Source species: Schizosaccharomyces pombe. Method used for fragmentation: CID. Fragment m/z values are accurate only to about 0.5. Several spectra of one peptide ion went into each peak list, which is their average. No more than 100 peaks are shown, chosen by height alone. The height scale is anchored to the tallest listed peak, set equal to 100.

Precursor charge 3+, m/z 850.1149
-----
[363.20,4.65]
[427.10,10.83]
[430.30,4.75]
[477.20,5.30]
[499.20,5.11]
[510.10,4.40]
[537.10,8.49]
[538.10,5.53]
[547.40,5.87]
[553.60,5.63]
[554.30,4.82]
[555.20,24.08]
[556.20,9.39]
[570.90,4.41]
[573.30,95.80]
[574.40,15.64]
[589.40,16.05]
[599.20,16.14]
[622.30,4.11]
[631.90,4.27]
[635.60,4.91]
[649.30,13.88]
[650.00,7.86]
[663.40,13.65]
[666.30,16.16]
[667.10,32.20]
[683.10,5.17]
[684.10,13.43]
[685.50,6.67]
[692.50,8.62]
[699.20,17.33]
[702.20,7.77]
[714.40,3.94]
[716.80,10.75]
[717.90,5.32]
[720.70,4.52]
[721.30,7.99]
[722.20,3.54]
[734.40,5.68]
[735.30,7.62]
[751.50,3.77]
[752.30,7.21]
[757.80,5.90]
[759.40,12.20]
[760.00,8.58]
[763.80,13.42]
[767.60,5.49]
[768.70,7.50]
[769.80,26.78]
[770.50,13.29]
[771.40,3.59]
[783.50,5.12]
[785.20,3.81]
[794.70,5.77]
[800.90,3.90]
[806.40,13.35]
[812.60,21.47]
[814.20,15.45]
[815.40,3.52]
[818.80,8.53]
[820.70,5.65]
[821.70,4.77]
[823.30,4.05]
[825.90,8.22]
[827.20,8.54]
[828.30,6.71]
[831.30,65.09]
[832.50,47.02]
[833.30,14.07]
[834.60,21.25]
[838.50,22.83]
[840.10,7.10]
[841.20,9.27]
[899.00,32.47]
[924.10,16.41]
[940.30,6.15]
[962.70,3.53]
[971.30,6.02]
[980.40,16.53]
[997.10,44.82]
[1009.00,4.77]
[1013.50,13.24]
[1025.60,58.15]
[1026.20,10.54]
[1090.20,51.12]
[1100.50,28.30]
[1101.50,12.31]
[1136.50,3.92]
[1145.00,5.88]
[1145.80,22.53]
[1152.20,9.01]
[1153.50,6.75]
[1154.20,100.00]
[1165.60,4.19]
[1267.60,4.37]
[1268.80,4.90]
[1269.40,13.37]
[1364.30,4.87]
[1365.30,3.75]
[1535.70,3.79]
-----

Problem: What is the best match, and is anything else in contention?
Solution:
- IQQEGPVEQRPLC(+57.02)PTLIGSAGAAR	secure

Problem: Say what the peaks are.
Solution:
499.20: b4
589.40: y7
692.50: y14 2+
734.40: b7-H2O
752.30: b7
759.40: b13-H2O 2+
770.50: y15 2+
812.60: y23 3+
834.60: y16 2+
899.00: y17 2+
924.10: b16 2+
980.40: b17 2+
997.10: y19 2+
1009.00: b18 2+
1013.50: y11
1025.60: y20 2+
1090.20: y21 2+
1152.20: b22 2+
1154.20: y22 2+
1165.60: b10
1535.70: b13

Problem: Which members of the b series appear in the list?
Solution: b4, b7, b10, b13, b16, b17, b18 and b22.

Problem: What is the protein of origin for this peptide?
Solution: Meiotically up-regulated gene 191 protein (mug191, O14131), residues 382 to 405.

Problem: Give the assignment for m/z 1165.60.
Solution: The ion b10 accounts for m/z 1165.60: the first 10 residues (IQQEGPVEQR), charge 1+.